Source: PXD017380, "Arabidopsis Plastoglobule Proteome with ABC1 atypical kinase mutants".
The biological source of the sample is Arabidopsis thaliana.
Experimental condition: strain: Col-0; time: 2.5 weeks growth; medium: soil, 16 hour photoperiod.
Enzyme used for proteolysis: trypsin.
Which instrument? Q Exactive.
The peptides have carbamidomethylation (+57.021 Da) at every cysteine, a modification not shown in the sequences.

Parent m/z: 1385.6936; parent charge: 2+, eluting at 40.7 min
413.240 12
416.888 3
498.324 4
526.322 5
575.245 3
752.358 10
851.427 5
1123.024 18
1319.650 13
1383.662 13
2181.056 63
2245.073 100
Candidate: GLELIPSENFTSVSVM[Oxidation]QAVGSVM[Oxidation]TNK (0.60)
Annotated peaks: 413.240 -> b4 | 498.324 -> a5 | 526.322 -> b5 | 575.245 -> internal-PSENF | 752.358 -> y7 | 851.427 -> y8 | 1123.024 -> y21++ | 1383.662 -> y13 | 2181.056 -> y21-CH4SO